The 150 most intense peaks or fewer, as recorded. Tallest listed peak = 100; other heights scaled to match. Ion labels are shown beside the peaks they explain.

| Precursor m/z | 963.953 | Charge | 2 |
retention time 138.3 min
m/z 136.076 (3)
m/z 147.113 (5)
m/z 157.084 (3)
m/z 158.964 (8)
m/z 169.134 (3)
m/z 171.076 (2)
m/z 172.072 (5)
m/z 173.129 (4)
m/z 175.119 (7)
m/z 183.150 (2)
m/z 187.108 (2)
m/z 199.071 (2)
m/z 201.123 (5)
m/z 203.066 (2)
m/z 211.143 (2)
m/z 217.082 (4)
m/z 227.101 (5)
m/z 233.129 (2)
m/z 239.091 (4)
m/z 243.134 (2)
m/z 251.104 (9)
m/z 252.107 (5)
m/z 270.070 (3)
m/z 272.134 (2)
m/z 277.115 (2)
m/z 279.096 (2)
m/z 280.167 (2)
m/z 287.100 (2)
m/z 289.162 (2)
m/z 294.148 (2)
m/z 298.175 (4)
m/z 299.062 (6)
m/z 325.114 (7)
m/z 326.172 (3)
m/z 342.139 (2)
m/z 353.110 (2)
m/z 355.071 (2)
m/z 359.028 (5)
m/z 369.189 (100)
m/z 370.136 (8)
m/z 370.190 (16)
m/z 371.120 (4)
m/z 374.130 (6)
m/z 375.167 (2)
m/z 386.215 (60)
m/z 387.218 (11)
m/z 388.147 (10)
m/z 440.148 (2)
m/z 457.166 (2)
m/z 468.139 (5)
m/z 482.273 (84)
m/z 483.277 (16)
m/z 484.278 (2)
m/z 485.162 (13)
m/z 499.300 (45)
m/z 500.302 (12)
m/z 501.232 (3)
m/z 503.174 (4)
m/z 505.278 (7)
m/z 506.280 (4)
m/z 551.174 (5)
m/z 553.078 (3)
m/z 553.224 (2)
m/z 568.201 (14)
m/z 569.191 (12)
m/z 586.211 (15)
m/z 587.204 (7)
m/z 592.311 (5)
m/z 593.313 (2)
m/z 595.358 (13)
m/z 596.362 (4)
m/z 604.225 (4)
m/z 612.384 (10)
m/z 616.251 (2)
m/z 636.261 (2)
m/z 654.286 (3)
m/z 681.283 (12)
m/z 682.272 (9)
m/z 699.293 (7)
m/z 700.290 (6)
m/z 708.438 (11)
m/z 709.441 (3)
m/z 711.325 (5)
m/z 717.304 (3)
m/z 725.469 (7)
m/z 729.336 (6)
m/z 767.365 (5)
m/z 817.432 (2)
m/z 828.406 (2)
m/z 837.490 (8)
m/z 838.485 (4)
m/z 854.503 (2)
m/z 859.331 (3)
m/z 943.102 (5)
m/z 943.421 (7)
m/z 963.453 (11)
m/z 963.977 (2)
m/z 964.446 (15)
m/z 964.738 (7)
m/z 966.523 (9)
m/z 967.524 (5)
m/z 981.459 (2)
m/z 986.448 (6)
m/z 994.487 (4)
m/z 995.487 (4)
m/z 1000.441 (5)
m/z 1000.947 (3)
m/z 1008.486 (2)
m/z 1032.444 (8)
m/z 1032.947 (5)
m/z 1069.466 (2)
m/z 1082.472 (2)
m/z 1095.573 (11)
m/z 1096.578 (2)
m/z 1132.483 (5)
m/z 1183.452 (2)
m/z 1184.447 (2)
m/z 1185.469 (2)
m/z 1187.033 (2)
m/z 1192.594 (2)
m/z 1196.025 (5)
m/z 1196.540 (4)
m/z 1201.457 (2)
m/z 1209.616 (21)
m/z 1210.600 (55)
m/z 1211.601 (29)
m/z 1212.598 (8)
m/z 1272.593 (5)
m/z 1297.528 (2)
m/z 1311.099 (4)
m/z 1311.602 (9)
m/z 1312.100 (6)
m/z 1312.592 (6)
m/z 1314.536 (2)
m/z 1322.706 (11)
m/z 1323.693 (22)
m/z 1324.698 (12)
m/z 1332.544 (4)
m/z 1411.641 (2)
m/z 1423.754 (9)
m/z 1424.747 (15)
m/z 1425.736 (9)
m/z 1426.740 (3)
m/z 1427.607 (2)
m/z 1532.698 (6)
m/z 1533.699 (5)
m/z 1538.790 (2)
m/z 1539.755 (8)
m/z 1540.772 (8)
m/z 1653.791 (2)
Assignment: unassigned

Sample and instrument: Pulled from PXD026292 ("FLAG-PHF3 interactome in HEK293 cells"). Sampled organism(s): Homo sapiens. Recorded for this sample: strain: HEK293T; material: cells (anti-FLAG immunoprecipitate); time: 48 h after transfection. Proteolytic enzyme: trypsin. Fragmentation: HCD; instrument: Q Exactive.